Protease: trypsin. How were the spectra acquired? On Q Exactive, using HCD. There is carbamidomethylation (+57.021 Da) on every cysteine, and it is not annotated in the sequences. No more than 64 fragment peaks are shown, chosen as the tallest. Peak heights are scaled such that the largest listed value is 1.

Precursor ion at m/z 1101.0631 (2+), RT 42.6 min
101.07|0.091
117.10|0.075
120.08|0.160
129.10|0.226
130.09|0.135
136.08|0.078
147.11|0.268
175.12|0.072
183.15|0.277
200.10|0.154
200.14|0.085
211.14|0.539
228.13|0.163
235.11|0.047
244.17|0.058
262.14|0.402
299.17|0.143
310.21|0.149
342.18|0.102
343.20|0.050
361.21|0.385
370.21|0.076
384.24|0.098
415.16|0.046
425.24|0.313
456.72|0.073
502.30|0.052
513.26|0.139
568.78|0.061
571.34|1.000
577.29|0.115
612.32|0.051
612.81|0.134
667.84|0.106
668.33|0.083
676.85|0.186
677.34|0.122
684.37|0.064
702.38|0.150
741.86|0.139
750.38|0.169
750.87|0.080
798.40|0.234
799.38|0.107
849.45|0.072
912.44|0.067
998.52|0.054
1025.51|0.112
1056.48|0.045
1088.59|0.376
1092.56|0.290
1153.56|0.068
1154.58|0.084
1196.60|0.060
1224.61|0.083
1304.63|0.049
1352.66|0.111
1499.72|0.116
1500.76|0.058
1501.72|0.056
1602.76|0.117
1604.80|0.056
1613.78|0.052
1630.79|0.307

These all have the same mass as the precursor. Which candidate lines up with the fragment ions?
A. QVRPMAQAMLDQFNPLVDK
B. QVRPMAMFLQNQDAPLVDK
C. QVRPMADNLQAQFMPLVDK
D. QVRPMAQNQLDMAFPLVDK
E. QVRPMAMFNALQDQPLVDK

C, that is, QVRPMADNLQAQFMPLVDK. b and y ions that find a matching peak: 8 for A, 8 for B, 22 for C, 8 for D and 8 for E.

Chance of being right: 0.99
Peak labels:
- 147.11: y1
- 262.14: y2
- 361.21: y3
- 571.34: y5
- 702.38: y6
- 849.45: y7
- 228.13: b2
- 384.24: b3
- 612.32: b5
- 798.40: b7
- 912.44: b8
- 1025.51: b9
- 513.26: b9^2
- 1153.56: b10
- 577.29: b10^2
- 1224.61: b11
- 612.81: b11^2
- 1352.66: b12
- 676.85: b12^2
- 1499.72: b13
- 750.38: b13^2
- 1630.79: b14
- 129.10: y1-H2O
- 130.09: y1-NH3
- 343.20: y3-H2O
- 684.37: y6-H2O
- 1500.76: y13-H2O
- 1501.72: y13-NH3
- 750.87: y13-H2O^2
- 568.78: b10-NH3^2
- 667.84: b12-H2O^2
- 668.33: b12-NH3^2
- 741.86: b13-NH3^2
- 1613.78: b14-NH3
- 101.07: a1
- 200.14: a2
- 1092.56: precursor-NH3^2
- 183.15: int(PL-CO)
- 200.10: int(QA)
- 211.14: int(PL)
- 310.21: int(PLV)
- 342.18: int(MPL)
- 415.16: int(PMAD)
- 425.24: int(PLVD)
- 120.08: immonium F